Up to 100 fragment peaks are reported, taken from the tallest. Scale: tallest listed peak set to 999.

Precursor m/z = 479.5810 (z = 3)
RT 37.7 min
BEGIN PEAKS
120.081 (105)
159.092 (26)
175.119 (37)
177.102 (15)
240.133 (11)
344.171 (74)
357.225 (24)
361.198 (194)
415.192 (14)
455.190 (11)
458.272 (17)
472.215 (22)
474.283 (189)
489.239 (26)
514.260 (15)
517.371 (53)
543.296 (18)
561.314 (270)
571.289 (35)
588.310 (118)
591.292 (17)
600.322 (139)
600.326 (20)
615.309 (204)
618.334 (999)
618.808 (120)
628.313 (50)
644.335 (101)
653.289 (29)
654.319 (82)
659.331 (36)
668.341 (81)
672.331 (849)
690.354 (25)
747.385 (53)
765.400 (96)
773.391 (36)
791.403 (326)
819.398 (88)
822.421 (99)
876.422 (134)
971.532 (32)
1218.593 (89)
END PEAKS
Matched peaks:
175.119 y1+ +R
361.198 y2+ +W
474.283 y3+ +L
561.314 y4+ +S
618.334 y5+ +G
765.400 y6+ +F
822.421 y7+ +G
618.808 y10++ +REE
668.341 y11++ +V
357.225 b3+ +TVR
615.309 b5+ +EE
672.331 b6+ +G
819.398 b7+ +F
876.422 b8+ +G
344.171 y2-NH3+
600.326 y5-H2O+
747.385 y6-H2O+
1218.593 y10-H2O+
654.319 b6-H2O+
644.335 a6+
791.403 a7+
415.192 REE internal
472.215 REEG internal
514.260 VREE internal
120.081 F immonium
159.092 W immonium
Sequence: TVREEGFGSLWR (prob. 99%)
Calculated mass: 1435.7208 Da
Backbone bonds with an ion: 10 of 11
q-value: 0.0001
Measured neutral mass: 1435.721 Da

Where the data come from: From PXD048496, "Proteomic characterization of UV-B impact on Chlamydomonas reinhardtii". The sample is from Chlamydomonas reinhardtii. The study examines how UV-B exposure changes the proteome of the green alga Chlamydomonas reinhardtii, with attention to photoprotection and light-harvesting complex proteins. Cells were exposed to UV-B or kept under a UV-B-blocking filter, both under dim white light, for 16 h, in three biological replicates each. The sample: material: cells, membrane-enriched pellet; treatment: control (UV-B blocked); time: 16 h; medium: High Salt Medium. Proteins were proteolysed with trypsin. Spectrometer: Q Exactive HF.